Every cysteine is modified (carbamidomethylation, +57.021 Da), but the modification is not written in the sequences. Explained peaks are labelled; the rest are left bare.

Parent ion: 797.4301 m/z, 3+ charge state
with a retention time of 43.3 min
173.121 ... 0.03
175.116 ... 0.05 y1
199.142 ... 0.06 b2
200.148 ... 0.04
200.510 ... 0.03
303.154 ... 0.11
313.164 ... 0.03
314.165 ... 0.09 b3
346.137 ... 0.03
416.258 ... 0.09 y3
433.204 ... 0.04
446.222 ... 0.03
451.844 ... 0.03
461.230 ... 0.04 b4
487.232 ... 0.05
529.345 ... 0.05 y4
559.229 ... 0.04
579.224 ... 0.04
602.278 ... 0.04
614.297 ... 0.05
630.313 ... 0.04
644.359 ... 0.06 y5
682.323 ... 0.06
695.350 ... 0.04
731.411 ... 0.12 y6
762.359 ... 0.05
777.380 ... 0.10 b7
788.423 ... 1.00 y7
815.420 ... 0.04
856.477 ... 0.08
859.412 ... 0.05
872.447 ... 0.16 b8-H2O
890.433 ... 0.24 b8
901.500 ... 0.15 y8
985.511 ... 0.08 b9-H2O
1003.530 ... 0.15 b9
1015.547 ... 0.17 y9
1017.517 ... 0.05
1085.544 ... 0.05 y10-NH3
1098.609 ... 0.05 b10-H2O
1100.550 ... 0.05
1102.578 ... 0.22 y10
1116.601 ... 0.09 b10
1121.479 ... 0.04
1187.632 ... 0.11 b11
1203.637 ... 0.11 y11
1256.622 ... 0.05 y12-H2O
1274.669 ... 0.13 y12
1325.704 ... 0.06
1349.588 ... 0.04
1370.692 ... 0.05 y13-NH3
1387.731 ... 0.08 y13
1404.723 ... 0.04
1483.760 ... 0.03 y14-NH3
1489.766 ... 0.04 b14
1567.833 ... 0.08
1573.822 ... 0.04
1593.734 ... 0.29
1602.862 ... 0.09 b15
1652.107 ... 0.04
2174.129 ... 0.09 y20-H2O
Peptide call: VVDFTNTIIIATSNLGSDIIQR
P(correct): 99%
Mods: none
Elemental formula: C105H176N28O35
Precursor error: -7.0 ppm
Share of listed intensity explained: 70%
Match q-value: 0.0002
Stretches of unproven order: T5-T7, I20-Q21

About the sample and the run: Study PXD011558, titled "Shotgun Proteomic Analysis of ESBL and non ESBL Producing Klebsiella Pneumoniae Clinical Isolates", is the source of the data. Taxon: Klebsiella pneumoniae subsp. pneumoniae KP5-1. Shotgun proteomics of clinical Klebsiella pneumoniae isolates, comparing isolates that produce extended-spectrum beta-lactamase (ESBL) with non-producers. Protease used: trypsin. MS instrument: TripleTOF 5600.